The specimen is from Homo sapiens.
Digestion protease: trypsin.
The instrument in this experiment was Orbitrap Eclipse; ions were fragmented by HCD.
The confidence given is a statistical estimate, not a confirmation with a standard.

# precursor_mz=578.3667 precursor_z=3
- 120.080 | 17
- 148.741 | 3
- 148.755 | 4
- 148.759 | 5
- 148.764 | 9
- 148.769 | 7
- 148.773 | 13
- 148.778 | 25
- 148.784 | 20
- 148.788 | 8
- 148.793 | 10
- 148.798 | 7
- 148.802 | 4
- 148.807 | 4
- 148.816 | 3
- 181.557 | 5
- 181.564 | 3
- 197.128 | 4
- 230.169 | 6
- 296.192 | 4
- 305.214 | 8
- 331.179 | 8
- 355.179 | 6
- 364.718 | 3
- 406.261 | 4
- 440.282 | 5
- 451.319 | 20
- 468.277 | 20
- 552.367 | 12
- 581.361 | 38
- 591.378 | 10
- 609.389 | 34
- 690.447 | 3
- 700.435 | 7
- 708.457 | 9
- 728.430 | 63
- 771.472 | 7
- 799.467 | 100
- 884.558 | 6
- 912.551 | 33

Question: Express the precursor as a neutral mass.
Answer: By the relation M = (m/z − 1.00728) × 3, M is 1732.078 Da.

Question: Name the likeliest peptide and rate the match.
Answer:
  (+304.21)-YLFALLVGTK(+304.21) | 0.99

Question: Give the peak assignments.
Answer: 451.319 [y1+]; 552.367 [y2+]; 609.389 [y3+]; 708.457 [y4+]; 468.277 [b1+]; 581.361 [b2+]; 728.430 [b3+]; 799.467 [b4+]; 912.551 [b5+]; 591.378 [y3-H2O+]; 296.192 [y3-H2O++]; 690.447 [y4-H2O+]; 440.282 [a1+]; 700.435 [a3+]; 771.472 [a4+]; 884.558 [a5+]; 120.080 [Imm-F]; 305.214 [whole tag]

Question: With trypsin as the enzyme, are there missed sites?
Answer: No site was missed.

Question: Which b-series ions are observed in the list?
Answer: b1, b2, b3, b4 and b5.

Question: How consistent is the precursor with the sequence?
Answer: m/z (calc) = 578.3668; error = -0.1 ppm.